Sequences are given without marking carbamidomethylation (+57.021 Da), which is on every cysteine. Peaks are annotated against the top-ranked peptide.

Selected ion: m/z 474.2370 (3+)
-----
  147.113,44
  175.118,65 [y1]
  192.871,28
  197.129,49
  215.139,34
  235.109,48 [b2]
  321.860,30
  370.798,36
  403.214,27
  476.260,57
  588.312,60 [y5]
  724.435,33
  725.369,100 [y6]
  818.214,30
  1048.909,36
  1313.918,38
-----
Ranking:
- FSSFNIHLDNAR, high, 90%
Molecular formula: C63H93N19O19 | Monoisotopic mass: 1419.6895 Da | Intensity explained: 38% | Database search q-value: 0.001 | Taxon: Caenorhabditis elegans | Stretches of unproven order: F1-S2, S3-I6, L8-A11

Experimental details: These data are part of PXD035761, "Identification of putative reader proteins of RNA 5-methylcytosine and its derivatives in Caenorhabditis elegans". The sample was sourced from Caenorhabditis elegans. The sample: material: whole worm lysate, RNA bait pulldown; time: gravid adult; medium: NGM plates with E. coli HB101. The proteins underwent trypsin digestion. What were the spectra measured on? Q Exactive. Processing: isotope clusters collapsed and converted to charge 1; other peaks left as measured.